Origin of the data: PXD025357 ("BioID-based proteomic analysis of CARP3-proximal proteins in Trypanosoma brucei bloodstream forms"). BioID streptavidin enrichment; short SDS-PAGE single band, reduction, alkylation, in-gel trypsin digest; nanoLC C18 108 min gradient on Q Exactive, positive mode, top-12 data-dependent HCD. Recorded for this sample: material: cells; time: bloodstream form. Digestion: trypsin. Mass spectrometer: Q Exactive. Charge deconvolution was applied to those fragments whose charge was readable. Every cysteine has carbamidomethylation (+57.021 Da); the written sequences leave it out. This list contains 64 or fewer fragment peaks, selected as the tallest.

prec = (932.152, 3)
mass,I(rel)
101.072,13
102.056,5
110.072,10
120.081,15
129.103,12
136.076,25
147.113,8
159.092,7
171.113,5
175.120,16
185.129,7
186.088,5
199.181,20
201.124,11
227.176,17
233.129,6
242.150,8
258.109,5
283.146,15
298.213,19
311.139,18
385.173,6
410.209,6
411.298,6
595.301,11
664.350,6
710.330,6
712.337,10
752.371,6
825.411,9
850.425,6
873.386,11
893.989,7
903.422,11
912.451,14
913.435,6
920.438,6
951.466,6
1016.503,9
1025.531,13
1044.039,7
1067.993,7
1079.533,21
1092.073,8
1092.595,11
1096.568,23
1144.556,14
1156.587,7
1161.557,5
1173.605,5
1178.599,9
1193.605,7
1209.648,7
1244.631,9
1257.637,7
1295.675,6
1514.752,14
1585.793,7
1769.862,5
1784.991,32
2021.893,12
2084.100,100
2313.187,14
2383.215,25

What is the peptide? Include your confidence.
RLM(ox)ELEDLQLQEALALSIAAEHER (very strong)

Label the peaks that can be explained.
1096.568 (y10), 1079.533 (y10-NH3), 298.213 (int. LAL), 175.120 (y1), 1514.752 (b12), 912.451 (y8), 1144.556 (b9), 1025.531 (y9), 101.072 (immonium Q), 903.422 (b7), 712.337 (y6), 110.072 (immonium H), 1016.503 (b8), 825.411 (y7), 1257.637 (b10), 1209.648 (y11), 1585.793 (b13), 102.056 (immonium E)

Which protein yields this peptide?
Cilia- and flagella-associated protein 36 (Tb10.70.1130, Q38B23), residues 161 to 184.